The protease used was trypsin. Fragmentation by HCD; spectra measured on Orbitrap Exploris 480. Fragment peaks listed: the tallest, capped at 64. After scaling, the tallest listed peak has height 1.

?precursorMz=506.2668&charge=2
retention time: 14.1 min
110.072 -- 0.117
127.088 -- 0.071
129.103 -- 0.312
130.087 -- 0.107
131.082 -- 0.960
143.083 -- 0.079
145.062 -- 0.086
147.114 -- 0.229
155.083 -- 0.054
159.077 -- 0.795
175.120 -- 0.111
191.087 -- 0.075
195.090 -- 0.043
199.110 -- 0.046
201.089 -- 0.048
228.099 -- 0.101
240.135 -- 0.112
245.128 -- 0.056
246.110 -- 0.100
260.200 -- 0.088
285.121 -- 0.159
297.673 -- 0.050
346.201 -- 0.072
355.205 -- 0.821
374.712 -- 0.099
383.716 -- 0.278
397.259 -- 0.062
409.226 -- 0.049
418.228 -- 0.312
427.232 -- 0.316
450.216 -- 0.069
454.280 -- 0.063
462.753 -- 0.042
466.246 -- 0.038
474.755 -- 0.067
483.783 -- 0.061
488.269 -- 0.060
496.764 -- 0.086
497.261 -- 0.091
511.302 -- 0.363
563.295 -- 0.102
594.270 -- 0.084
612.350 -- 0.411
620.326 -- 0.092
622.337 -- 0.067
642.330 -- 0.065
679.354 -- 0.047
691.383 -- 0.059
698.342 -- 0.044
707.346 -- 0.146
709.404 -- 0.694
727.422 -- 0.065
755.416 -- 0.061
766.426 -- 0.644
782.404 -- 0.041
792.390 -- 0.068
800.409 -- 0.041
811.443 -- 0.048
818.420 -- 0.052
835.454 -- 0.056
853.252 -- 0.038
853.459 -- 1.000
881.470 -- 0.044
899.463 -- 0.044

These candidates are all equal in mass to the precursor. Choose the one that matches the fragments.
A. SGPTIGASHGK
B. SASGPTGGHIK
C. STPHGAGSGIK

SASGPTGGHIK, candidate B.

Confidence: firm, 99%
Labelled peaks:
110.072	Imm-H
127.088	GP-CO internal
129.103	y1-H2O
130.087	y1-NH3
131.082	a2
145.062	SG internal
147.114	y1
155.083	GP internal
159.077	b2
195.090	GH internal
199.110	PT internal
228.099	b3-H2O
246.110	b3
260.200	y2
285.121	b4-H2O
297.673	y6-H2O^2
346.201	y7-H2O^2
355.205	y7^2
374.712	y8-H2O^2
383.716	y8^2
397.259	y3
418.228	y9-H2O^2
427.232	y9^2
454.280	y4
462.753	y10^2
497.261	p-H2O^2
511.302	y5
563.295	PTGGHI internal
612.350	y6
709.404	y7
766.426	y8
835.454	y9-H2O
853.459	y9